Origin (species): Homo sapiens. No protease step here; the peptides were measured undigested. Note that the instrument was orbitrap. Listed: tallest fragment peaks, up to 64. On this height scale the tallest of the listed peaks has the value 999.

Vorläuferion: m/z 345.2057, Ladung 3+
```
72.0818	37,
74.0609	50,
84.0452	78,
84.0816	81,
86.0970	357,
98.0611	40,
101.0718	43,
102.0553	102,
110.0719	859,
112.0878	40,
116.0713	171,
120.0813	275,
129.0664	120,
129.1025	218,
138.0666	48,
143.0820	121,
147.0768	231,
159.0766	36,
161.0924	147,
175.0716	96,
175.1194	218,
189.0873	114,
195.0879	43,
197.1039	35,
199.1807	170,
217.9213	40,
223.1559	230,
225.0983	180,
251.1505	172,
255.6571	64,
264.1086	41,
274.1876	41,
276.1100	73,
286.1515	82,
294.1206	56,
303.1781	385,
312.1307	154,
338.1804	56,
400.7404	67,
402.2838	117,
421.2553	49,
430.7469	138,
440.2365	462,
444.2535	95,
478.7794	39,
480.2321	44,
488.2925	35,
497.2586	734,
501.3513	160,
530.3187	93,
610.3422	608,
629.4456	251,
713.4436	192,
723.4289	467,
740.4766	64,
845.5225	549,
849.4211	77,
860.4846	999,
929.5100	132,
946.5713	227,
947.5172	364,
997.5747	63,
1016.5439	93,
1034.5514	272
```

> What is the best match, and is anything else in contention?
1) STSEKVKVR | 99%

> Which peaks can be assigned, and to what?
y1+	175.1194
y2+	274.1876
y3+	402.2838
y4+	501.3513
y5+	629.4456
y7+	845.5225
y8+	946.5713
b2+	189.0873
y6-H2O+	740.4766
a2+	161.0924
imm. V	72.0818
imm. T	74.0609
imm. E-H2O	84.0452
imm. K-NH3	84.0816
imm. E	102.0553
imm. R-NH3	112.0878

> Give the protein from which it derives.
E3 ubiquitin-protein ligase RNF123 (RNF123, Q5XPI4), residues 700 to 708.

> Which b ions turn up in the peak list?
b2.